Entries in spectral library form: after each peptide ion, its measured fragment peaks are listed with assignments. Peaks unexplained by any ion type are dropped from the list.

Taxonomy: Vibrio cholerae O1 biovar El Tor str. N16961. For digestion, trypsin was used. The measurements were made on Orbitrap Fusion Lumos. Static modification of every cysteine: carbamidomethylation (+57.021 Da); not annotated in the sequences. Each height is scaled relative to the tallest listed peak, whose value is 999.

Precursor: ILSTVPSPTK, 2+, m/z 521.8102
129.102 138 y1-H2O
147.113 63 y1
199.181 619 a2
201.123 99 internal LS
227.176 264 b2
345.214 162 y3
414.231 61 y4-H2O
511.290 64 y5-H2O
529.299 596 y5
628.369 87 y6
729.416 108 y7
798.434 53 y8-H2O
816.446 999 y8
929.533 168 y9
Assignment confidence: firm, 99%

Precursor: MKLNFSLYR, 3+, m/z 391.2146
104.053 282 immonium M
120.081 999 immonium F
136.076 480 immonium Y
158.093 94 y1-NH3
175.119 489 y1
228.135 79 internal LN
249.160 140 internal LY-CO
260.144 64 b2
277.155 59 internal LY
321.156 255 y2-NH3
338.183 844 y2
451.267 914 y3
470.244 56 b4-NH3
487.271 83 b4
520.289 63 y4-H2O
538.299 796 y4
685.368 117 y5
782.384 54 y6-NH3
799.411 176 y6
912.496 121 y7
Assignment confidence: firm, 98%

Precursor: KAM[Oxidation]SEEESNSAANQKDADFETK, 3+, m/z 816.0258
129.102 973 y1-H2O
130.086 203 y1-NH3
147.113 456 y1
230.149 242 y2-H2O
248.160 999 y2
524.272 660 y4
546.219 479 b5-NH3
639.298 223 y5
692.297 208 b6
710.334 457 y6
794.697 461 p-CH4SO^3+
821.340 268 b7
825.364 960 y7
953.455 317 y8
1180.481 265 b11
1251.512 269 b12
Assignment confidence: firm, 99%